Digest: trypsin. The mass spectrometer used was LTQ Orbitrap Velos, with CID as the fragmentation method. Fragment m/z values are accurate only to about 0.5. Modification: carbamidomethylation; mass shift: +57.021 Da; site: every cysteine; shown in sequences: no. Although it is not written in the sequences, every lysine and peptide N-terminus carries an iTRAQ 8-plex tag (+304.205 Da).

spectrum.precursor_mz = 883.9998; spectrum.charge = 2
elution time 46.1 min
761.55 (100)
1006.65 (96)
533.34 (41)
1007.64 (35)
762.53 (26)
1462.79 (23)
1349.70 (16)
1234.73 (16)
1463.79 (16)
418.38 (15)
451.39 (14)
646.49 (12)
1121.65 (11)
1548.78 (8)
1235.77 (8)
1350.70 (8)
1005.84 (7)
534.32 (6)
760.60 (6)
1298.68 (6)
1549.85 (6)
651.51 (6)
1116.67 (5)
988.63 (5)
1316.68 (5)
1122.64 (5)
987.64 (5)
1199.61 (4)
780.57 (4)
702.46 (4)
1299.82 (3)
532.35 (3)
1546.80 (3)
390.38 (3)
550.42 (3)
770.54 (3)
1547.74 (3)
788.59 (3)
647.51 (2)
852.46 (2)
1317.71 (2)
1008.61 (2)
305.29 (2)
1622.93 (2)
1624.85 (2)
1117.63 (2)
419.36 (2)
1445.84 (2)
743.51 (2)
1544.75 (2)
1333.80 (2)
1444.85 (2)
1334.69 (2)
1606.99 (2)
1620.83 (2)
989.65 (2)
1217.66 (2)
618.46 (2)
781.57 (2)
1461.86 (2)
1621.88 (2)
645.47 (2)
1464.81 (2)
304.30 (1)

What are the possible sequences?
{"IDIDPEETVK": "99%"}

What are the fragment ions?
y1 = 451.39, y2 = 550.42, y3 = 651.51, y4 = 780.57, y6 = 1006.65, y7 = 1121.65, y8 = 1234.73, y9 = 1349.70, b1 = 418.38, b2 = 533.34, b3 = 646.49, b4 = 761.55, b6 = 987.64, b7 = 1116.67, b9 = 1316.68, y2-H2O = 532.35, y6-H2O = 988.63, b4-H2O = 743.51, b8-H2O = 1199.61, b9-H2O = 1298.68, a1 = 390.38, a3 = 618.46, b1 isotope = 419.36, b2 isotope = 534.32, b3 isotope = 647.51, y4 isotope = 781.57, y6 isotope = 1007.64, b7 isotope = 1117.63, y7 isotope = 1122.64, y8 isotope = 1235.77, b9-H2O isotope = 1299.82, b9 isotope = 1317.71, y9 isotope = 1350.70

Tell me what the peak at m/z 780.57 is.
That peak, m/z 780.57, is y4: the last 4 residues (ETVK), charge 1+.

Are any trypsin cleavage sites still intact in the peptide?
No missed sites.

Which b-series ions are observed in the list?
b1, b2, b3, b4, b6, b7 and b9.